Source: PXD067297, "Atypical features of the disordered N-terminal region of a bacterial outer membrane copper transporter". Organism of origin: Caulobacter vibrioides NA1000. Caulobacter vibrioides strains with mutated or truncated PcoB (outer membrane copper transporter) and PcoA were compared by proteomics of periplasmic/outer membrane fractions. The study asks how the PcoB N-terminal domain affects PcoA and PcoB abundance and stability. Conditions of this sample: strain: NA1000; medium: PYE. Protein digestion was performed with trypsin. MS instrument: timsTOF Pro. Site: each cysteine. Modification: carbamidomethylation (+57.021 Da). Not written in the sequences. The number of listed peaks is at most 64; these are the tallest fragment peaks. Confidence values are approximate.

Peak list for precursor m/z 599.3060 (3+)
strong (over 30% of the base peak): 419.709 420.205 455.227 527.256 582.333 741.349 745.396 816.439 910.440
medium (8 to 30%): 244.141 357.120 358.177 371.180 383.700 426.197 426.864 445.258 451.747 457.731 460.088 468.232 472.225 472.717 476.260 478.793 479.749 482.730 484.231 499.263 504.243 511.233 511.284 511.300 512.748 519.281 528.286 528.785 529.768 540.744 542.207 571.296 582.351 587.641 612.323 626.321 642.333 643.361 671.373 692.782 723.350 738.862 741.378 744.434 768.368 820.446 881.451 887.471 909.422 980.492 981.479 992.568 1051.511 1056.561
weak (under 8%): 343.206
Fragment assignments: 511.300: y5+; 582.333: y6+; 745.396: y7+; 816.439: y8+; 887.471: y9+; 479.749: y10++; 528.286: y11++; 244.141: b2+; 527.256: b5+; 626.321: b6+; 741.349: b7+; 371.180: b7++; 419.709: b8++; 455.227: b9++; 980.492: b10+; 1051.511: b11+; 768.368: y16-NH3++; 723.350: b7-H2O+; 499.263: a5+; 528.785: y11++ isotope
What it could be:
1. SRPGEVDPAAAYAGVAHK	99%
Mods: none; Molecular formula: C78H122N24O25; Share of listed intensity explained: 49%; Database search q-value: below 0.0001; Protein: MobA-like NTP transferase domain protein (CCNA_01211, A0A0H3C7K8); Taxon: Caulobacter vibrioides